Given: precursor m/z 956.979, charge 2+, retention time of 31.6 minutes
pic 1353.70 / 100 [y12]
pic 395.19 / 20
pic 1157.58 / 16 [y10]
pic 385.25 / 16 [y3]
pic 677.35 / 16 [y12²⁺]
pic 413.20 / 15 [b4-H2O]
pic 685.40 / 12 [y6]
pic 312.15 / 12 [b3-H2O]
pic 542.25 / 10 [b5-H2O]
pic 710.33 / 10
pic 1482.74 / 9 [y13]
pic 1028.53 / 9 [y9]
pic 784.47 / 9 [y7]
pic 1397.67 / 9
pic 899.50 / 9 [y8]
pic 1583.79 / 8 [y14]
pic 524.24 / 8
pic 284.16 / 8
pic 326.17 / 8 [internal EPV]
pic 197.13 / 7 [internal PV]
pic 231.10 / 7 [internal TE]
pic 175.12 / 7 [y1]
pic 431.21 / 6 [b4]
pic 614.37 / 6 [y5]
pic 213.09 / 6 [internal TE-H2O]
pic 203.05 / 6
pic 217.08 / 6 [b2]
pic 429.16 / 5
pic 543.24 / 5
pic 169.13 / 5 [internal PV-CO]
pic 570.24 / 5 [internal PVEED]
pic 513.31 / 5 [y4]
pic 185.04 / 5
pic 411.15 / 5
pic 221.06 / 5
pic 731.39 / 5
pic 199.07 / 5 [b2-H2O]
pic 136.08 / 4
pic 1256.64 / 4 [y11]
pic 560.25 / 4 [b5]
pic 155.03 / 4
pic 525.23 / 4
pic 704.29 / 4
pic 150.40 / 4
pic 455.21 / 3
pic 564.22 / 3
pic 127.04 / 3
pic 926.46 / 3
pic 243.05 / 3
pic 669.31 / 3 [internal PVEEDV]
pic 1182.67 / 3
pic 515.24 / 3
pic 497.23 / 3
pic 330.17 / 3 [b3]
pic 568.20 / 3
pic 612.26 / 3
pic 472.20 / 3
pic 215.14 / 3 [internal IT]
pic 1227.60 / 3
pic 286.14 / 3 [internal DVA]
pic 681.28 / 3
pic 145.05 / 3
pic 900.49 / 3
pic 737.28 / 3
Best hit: ESITEPVEEDVATQPIR
Assignment confidence: 0.99
Competing matches: none
Modified residues: none
Theoretical neutral mass: 1911.9426 Da
Matched intensity: 68%
Cleavages seen: 14 of 16
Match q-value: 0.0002
Source protein: Protein FATTY ACID EXPORT 1, chloroplastic (FAX1, Q93V66)
Location: 80-96
Species: Arabidopsis thaliana
Residues the ladder does not order: E1-S2, P15-I16

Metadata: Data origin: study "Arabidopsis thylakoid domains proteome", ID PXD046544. Taxonomy: Arabidopsis thaliana. Experimental condition: strain: Col-0; genotype: wild type; material: thylakoid stroma lamellae fraction. Protease for the digest: trypsin. The measurements used Q Exactive as the mass spectrometer and HCD for fragmentation.